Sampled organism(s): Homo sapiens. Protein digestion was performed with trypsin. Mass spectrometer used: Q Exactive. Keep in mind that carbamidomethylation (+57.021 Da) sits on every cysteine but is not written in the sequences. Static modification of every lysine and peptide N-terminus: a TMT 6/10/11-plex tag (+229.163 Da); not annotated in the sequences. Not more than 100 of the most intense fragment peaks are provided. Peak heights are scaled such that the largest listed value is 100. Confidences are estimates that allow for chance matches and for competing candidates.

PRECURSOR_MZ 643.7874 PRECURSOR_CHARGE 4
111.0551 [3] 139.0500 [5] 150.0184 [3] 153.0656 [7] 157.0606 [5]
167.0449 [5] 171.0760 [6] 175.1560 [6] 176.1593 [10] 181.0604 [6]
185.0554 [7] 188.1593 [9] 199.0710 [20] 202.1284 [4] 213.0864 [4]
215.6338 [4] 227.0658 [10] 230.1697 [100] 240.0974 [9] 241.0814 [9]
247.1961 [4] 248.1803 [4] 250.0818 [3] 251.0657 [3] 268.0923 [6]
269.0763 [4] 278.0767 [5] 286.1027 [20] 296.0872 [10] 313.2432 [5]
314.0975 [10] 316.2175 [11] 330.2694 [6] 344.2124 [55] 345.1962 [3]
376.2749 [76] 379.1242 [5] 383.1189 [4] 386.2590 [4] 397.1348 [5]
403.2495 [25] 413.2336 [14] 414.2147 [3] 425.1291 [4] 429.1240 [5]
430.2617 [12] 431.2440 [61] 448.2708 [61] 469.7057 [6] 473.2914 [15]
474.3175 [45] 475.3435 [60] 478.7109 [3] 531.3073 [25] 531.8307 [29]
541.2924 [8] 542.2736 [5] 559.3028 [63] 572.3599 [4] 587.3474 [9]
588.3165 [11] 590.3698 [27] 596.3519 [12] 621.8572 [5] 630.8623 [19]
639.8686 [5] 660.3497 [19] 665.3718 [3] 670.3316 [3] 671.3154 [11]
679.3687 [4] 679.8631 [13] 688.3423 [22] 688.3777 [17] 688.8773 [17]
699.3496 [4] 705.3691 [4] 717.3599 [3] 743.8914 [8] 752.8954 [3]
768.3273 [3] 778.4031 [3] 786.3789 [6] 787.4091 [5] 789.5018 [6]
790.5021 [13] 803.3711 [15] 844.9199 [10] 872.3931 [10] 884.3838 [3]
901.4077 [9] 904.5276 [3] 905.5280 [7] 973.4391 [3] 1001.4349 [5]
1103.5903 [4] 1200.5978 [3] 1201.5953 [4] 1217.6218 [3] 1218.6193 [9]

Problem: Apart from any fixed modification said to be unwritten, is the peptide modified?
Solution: Yes. Modification entry: phosphorylation on S6 and phosphorylation on S9.

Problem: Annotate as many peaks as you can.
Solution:
376.2749 → y(1) +K
475.3435 → y(2) +V
590.3698 → y(3) +D
474.3175 → y(4)^2 +K
531.8307 → y(5)^2 +D
596.3519 → y(6)^2 +E
344.2124 → b(1) +N
431.2440 → b(2) +S
559.3028 → b(3) +Q
688.3423 → b(4) +E
803.3711 → b(5) +D
572.3599 → y(3)-H2O
587.3474 → y(6)-H2O^2
630.8623 → y(7)-H3PO4^2
688.3777 → y(8)-H3PO4^2
752.8954 → y(9)-H3PO4^2
413.2336 → b(2)-H2O
414.2147 → b(2)-NH3
541.2924 → b(3)-H2O
542.2736 → b(3)-NH3
670.3316 → b(4)-H2O
671.3154 → b(4)-NH3
872.3931 → b(6)-H3PO4
1001.4349 → b(7)-H3PO4
316.2175 → a(1)
403.2495 → a(2)
531.3073 → a(3)
660.3497 → a(4)
473.2914 → internal-DK
588.3165 → internal-DKD
717.3599 → internal-EDKD
230.1697 → cleaved tag
688.8773 → y(8)-H3PO4^2 isotope

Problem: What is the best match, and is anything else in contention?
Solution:
#1 NSQEDS[+79.9663]EDS[+79.9663]EDKDVK - confident, 99%